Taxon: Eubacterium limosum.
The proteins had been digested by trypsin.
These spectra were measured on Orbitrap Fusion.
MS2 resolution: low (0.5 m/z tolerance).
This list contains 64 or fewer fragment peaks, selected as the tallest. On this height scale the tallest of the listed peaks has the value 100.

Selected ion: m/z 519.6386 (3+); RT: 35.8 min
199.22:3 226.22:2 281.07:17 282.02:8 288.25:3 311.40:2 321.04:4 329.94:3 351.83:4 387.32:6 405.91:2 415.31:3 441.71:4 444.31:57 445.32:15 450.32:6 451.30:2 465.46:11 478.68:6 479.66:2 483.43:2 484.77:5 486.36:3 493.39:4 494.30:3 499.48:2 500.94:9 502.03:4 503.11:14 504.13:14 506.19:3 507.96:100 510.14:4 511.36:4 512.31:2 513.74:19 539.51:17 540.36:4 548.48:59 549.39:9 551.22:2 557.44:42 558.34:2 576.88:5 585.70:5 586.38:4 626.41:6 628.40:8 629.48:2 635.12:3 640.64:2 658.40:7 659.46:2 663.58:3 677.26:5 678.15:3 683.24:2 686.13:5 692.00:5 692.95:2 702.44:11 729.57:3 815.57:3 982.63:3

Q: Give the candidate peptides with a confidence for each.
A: GETQVLSIATLGVLR
Estimated confidence: confident, 98%

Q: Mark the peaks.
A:
m/z 548.48: b(11)-H2O++
m/z 444.31: y(4)+
m/z 557.44: y(5)+
m/z 513.74: prec-H2O+++
m/z 445.32: y(4)+ isotope
m/z 465.46: y(9)++
m/z 500.94: b(10)++
m/z 628.40: b(6)+
m/z 658.40: y(6)+
m/z 450.32: b(9)++
m/z 387.32: y(3)+
m/z 686.13: y(13)++
m/z 729.57: y(7)+
m/z 659.46: y(6)+ isotope
m/z 629.48: b(6)+ isotope
m/z 558.34: y(5)+ isotope

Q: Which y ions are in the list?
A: y3, y4, y5, y6, y7, y9 and y13.

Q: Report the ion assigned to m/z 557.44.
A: mz=557.44; ion=y(5)+; description=the last 5 residues (LGVLR), charge 1+

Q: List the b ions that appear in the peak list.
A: b6, b9 and b10.

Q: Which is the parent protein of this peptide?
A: Polyribonucleotide nucleotidyltransferase (pnp, A0AAC9QWQ6), residues 342 to 356.